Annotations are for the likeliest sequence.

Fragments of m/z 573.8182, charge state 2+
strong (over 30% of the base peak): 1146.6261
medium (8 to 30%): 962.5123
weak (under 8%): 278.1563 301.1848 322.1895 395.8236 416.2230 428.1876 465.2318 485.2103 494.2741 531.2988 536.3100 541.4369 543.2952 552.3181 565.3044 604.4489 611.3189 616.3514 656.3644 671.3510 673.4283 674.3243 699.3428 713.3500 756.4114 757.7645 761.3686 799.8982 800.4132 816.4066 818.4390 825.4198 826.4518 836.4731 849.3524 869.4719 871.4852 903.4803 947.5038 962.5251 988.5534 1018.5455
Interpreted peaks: 278.16 is y2 +MK; 611.32 is y5 +YGL; 962.51 is y7 +HK[hydroxyisobutyryl]; 322.19 is b3 +ALH; 536.31 is b4 +K[hydroxyisobutyryl]; 756.41 is b6 +YG; 869.47 is b7 +L; 565.30 is p-NH3 2+; 1146.63 is p
Proposed peptide: ALHK[hydroxyisobutyryl]YGLMK
How sure: 90%
Modified residues: hydroxyisobutyrylation on K4
Elemental formula: C53H87N13O13S
Error: -4.2 ppm
Share of listed intensity explained: 64%
Bond coverage: 5 of 8
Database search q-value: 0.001
Stretches of unproven order: A1-L2, Y5-G6, M8-K9

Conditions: Material from Mus musculus was analysed. The sample: material: kidney. Enzyme used for proteolysis: trypsin. Run on timsTOF Pro. Fragments with a clear isotope pattern were recalculated as singly charged ions.